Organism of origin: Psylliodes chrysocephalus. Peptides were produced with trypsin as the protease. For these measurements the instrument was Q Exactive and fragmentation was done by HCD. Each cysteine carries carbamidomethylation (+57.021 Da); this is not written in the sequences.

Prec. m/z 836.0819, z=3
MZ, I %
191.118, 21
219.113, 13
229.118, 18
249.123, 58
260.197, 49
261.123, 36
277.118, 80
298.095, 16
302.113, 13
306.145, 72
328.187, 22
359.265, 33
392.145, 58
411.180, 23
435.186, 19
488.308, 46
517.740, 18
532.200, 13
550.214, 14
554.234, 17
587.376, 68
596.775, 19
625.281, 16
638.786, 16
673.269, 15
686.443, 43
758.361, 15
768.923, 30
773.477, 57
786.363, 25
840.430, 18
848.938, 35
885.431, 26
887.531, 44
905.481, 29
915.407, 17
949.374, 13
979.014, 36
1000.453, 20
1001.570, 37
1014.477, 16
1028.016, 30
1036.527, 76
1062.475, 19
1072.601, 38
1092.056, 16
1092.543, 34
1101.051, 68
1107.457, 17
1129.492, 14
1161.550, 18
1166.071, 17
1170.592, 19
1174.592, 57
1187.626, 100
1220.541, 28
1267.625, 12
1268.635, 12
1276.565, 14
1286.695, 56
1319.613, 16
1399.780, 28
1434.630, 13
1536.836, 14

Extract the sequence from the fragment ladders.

The precursor's neutral mass is 2505.224 Da, given m/z 836.0819 and charge 3+.

From the C-terminus, the y series, with water plus one proton (19.018) as its origin:
y2 260.197: +241.179 = a gap, perhaps K + L/I
y3 359.265: +99.068 = V
y4 488.308: +129.043 = E
y5 587.376: +99.068 = V
y6 686.443: +99.067 = V
y7 773.477: +87.034 = S
y9 1001.570: +228.093 = a gap, perhaps D + L/I, or E + V, or M + P, or N + N
y10 1072.601: +71.031 = A
y11 1187.626: +115.025 = D
y12 1286.695: +99.069 = V
y13 1399.780: +113.085 = L/I
y14 1536.836: +137.056 = H
Delta (MH+ - last y): 969.40 = a stretch of undetermined residues

Starting from a proton (1.007), the b series reads from the N-terminus:
b ion 306.145: +305.138 = a stretch of undetermined residues
b ion 435.186: +129.041 = E
b ion 550.214: +115.028 = D
b ion 1107.457: +557.243 = a stretch of undetermined residues
b ion 1220.541: +113.084 = L/I
b ion 1319.613: +99.072 = V
b ion 1434.630: +115.017 = D

Across the two ladders, b 550.214 to the complement of y 1536.836: 420.19 = a stretch of undetermined residues

Sequence with mass gaps: <gap 305.138>ED<gap 420.19>HLVDA<gap 228.093>SVVEV<gap 241.179>. Leu and Ile weigh the same, so both are written L.

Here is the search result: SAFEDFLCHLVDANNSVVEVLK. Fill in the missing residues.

305.138 Da is SAF, whose residues add up to 305.138.
420.19 Da is FLC[Carbamidomethyl], whose residues add up to 420.183.
228.093 Da is NN, whose residues add up to 228.086.
241.179 Da is LK, whose residues add up to 241.179.
Its calculated mass is 2505.221 Da, and the precursor gives 2505.224.

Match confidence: 99%
Fragment assignments: 1187.626 (y11), 277.118 (internal FE), 1036.527 (y18²⁺), 306.145 (b3), 587.376 (y5), 1101.051 (y19²⁺), 249.123 (internal FE-CO), 392.145 (internal FED), 773.477 (y7), 1174.592 (y20²⁺), 1286.695 (y12), 260.197 (y2), 488.308 (y4), 686.443 (y6), 1072.601 (y10), 1001.570 (y9), 979.014 (y17²⁺), 848.938 (y15²⁺), 1092.543 (y19-NH3²⁺), 359.265 (y3), 768.923 (y14²⁺), 1028.016 (y18-NH3²⁺), 905.481 (y16²⁺), 1220.541 (b10), 1399.780 (y13), 411.180 (internal LCH), 328.187 (internal LVD), 191.118 (internal AF-CO), 435.186 (b4), 1170.592 (y11-NH3), 229.118 (internal VE), 840.430 (y15-NH3²⁺), 1166.071 (y20-NH3²⁺), 554.234 (b9²⁺), 1107.457 (b9), 298.095 (internal CH), 1319.613 (b11), 1536.836 (y14), 550.214 (b5), 1434.630 (b12), 532.200 (b5-H2O), 219.113 (internal AF)